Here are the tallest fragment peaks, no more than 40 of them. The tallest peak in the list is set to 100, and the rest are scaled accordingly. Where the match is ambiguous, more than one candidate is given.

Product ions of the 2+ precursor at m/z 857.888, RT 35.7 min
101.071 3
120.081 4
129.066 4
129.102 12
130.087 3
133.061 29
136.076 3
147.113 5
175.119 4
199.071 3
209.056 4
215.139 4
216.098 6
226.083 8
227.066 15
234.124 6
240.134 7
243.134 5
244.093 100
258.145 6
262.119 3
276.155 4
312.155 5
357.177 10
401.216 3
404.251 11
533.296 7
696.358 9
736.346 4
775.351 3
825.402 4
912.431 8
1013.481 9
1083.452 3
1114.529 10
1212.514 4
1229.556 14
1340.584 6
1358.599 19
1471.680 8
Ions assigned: 101.071 (Imm-Q) | 129.102 (y(1)-H2O) | 130.087 (y(1)-NH3) | 136.076 (Imm-Y) | 147.113 (y(1)) | 215.139 (int. IE-CO) | 216.098 (a(2)) | 226.083 (b(2)-H2O) | 227.066 (b(2)-NH3) | 243.134 (int. IE) | 244.093 (b(2)) | 258.145 (y(2)-H2O) | 276.155 (y(2)) | 357.177 (b(3)) | 404.251 (y(3)) | 533.296 (y(4)) | 696.358 (y(5)) | 736.346 (y(12)^2+) | 825.402 (y(6)) | 912.431 (y(7)) | 1013.481 (y(8)) | 1114.529 (y(9)) | 1229.556 (y(10)) | 1340.584 (y(11)-H2O) | 1358.599 (y(11)) | 1471.680 (y(12))
Match: DQIEDTTSEYEKEK
Probability correct: 0.99
Lower-ranked matches: none found
Modifications: none
Calculated mass: 1713.7581 Da
Bonds covered: 12 of 13
Protein: Heat shock protein 60A (Hsp60A, O02649)
Location: 372-385
Organism: Drosophila melanogaster

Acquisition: Sample origin: Drosophila melanogaster. The proteins had been digested by trypsin. The instrument was Q Exactive, and the fragmentation method was HCD.